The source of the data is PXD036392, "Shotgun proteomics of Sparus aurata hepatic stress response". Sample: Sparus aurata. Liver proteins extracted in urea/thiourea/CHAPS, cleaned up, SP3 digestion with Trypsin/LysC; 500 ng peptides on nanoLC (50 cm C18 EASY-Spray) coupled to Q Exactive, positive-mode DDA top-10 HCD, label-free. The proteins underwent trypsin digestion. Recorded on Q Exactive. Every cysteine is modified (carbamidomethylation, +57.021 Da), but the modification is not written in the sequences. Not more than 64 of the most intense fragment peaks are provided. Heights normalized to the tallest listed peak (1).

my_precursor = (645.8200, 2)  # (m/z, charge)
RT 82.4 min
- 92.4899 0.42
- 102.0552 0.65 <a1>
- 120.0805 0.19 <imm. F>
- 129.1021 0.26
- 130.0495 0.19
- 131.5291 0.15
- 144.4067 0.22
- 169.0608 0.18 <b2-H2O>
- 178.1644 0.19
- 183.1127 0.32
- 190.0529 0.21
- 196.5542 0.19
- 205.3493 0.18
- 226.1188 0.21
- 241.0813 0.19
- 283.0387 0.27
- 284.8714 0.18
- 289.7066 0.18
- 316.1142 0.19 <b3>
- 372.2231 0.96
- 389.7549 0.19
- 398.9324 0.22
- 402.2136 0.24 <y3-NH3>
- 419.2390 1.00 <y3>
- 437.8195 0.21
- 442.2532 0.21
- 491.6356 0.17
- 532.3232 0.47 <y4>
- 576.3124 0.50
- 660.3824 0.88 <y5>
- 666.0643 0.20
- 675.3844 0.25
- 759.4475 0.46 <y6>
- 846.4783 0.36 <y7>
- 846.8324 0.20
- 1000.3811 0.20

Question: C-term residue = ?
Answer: R, arginine.

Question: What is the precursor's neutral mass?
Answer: Taking the proton mass 1.00728 off the m/z and then multiplying by 2 gives 1289.625 Da.

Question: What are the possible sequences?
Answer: EGEESVQLPFR
Reliability: confident, 99%

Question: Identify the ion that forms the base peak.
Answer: The peak at m/z 419.2390 is assigned to y3, which represents the last 3 residues (PFR), charge 1+.

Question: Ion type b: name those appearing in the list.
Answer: b3.

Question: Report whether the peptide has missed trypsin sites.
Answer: None.

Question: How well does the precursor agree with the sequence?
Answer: The theoretical value, m/z 645.8199, yields a relative error of +0.2 ppm.